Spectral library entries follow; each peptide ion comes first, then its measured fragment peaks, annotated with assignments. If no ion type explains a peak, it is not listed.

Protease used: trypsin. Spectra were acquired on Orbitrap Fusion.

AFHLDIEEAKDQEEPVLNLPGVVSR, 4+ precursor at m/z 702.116
[
262.151,85 "y2"
307.685,256 "y6++"
356.170,61 "b3"
517.309,145 "y5"
614.362,999 "y6"
697.366,86 "b6"
727.444,58 "y7"
826.412,86 "b7"
828.383,284 "b14++"
841.487,173 "y8"
876.921,89 "b15++"
926.445,289 "b16++"
982.983,92 "b17++"
1026.495,86 "b9"
1040.006,87 "b18++"
]
Certainty: 99%

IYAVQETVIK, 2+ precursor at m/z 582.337
[
129.102,97 "y1-H2O"
130.086,34 "y1-NH3"
136.075,406 "Y immonium"
143.117,46 "internal-AV-CO"
147.112,72 "y1"
171.112,24 "internal-AV"
200.139,43 "internal-VQ-CO"
207.112,53 "internal-YA-CO"
228.134,41 "internal-VQ"
235.107,66 "internal-YA"
249.160,898 "a2"
260.197,48 "y2"
277.154,444 "b2"
299.172,17 "internal-AVQ"
334.175,20 "internal-YAV"
348.192,247 "b3"
359.264,27 "y3"
408.744,18 "y7++"
419.265,28 "a4"
428.213,22 "internal-AVQE"
447.263,21 "b4"
458.228,30 "internal-VQET"
460.313,79 "y4"
525.796,29 "y9++"
589.356,103 "y5"
699.399,31 "y6-H2O"
700.392,81 "y6-NH3"
717.414,321 "y6"
798.472,17 "y7-H2O"
816.483,311 "y7"
887.519,999 "y8"
1050.583,229 "y9"
]
Certainty: 99%

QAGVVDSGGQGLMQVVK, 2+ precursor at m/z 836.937
[
147.113,256 "y1"
200.102,234 "b2"
246.180,162 "y2"
257.123,215 "b3"
328.198,133 "a4"
338.182,166 "b4-H2O"
339.167,472 "b4-NH3"
345.249,108 "y3"
356.193,341 "b4"
438.234,193 "b5-NH3"
473.311,137 "y4"
604.352,139 "y5"
774.456,260 "y7"
827.936,787 "precursor-H2O++"
828.431,999 "precursor-NH3++"
1016.552,428 "y10"
1103.589,484 "y11"
1218.615,815 "y12"
1317.680,612 "y13"
]
Certainty: 99%

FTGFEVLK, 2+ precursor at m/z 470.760
[
120.081,999 "F immonium"
129.102,43 "y1-H2O"
130.086,34 "y1-NH3"
147.113,82 "y1"
205.097,67 "internal-GF"
221.128,554 "a2"
229.118,17 "internal-EV"
231.113,42 "b2-H2O"
242.186,25 "y2-H2O"
249.123,178 "b2"
260.197,139 "y2"
277.118,20 "internal-FE"
288.134,34 "b3-H2O"
306.145,21 "b3"
334.140,157 "internal-GFE"
359.265,98 "y3"
376.187,27 "internal-FEV"
397.227,18 "y7++"
433.208,138 "internal-GFEV"
435.188,47 "internal-TGFE"
461.756,32 "precursor-H2O++"
488.308,55 "y4"
635.376,61 "y5"
692.397,769 "y6"
775.434,26 "y7-H2O"
793.444,367 "y7"
]
Certainty: 99%

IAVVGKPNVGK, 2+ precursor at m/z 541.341
[
129.102,296 "y1-H2O"
130.086,44 "y1-NH3"
143.117,53 "internal-AV-CO"
147.112,87 "y1"
157.133,296 "a2"
171.112,56 "internal-AV"
171.149,127 "internal-VV-CO"
185.128,795 "b2"
187.107,30 "y2-NH3"
199.143,86 "internal-VV"
204.134,145 "y2"
212.104,27 "internal-PN"
270.181,44 "internal-AVV"
284.197,545 "b3"
303.204,33 "y3"
355.271,85 "a4"
383.265,63 "b4"
399.746,329 "y8++"
440.285,26 "b5"
449.280,755 "y9++"
484.798,437 "y10++"
514.298,488 "y5"
642.393,118 "y6"
699.414,999 "y7"
798.483,758 "y8"
878.550,41 "b9"
897.552,357 "y9"
968.585,89 "y10"
]
Certainty: 99%